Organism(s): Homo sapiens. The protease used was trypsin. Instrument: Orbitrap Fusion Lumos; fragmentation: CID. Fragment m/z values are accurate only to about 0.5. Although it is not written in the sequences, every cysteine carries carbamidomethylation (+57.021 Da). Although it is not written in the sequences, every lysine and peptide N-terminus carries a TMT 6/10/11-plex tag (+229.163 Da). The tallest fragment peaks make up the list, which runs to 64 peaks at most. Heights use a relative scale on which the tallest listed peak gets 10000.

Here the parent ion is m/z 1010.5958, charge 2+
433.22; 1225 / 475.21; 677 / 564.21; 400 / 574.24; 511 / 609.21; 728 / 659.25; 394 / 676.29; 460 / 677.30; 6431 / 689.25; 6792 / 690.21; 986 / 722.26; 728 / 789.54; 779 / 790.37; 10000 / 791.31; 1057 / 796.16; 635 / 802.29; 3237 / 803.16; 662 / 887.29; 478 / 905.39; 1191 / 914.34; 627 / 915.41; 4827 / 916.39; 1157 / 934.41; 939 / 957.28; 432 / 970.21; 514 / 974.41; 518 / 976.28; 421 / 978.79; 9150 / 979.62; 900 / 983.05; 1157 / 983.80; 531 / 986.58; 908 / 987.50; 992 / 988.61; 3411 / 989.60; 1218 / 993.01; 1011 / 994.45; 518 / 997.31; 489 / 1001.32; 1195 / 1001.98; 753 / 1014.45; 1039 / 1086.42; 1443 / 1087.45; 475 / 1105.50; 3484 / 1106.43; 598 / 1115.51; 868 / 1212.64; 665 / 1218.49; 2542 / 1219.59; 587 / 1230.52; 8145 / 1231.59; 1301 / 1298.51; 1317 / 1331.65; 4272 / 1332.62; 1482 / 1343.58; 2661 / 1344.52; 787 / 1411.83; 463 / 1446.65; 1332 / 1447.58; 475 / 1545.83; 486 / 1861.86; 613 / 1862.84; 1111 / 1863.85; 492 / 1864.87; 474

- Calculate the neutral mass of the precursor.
  2019.177 Da, i.e. (m/z − 1.00728) × 2.

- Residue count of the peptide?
  It has 15 residues.

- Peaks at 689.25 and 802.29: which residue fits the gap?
  The interval measures 113.04 and matches leucine or isoleucine (L/I), residue mass 113.08.

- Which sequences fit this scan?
  TGSVDIIVTDLPFGK (near certain)

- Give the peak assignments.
  433.22 (y(2)) | 677.30 (y(4)) | 790.37 (y(5)) | 905.39 (y(6)) | 1105.50 (y(8)) | 1218.49 (y(9)) | 1331.65 (y(10)) | 1446.65 (y(11)) | 1545.83 (y(12)) | 475.21 (b(3)) | 574.24 (b(4)) | 689.25 (b(5)) | 802.29 (b(6)) | 915.41 (b(7)) | 1014.45 (b(8)) | 1115.51 (b(9)) | 1230.52 (b(10)) | 1343.58 (b(11)) | 659.25 (y(4)-H2O) | 1212.64 (b(10)-H2O) | 1001.32 (p-H2O++) | 690.21 (b(5) iso1) | 791.31 (y(5) iso1) | 803.16 (b(6) iso1) | 916.39 (b(7) iso1) | 1106.43 (y(8) iso1) | 1219.59 (y(9) iso1) | 1231.59 (b(10) iso1) | 1332.62 (y(10) iso1) | 1344.52 (b(11) iso1) | 1447.58 (y(11) iso1)

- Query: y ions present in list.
  y2, y4, y5, y6, y8, y9, y10, y11 and y12.

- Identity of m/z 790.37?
  Ion: y(5). m/z: 790.37. Corresponds to the last 5 residues (LPFGK), charge 1+.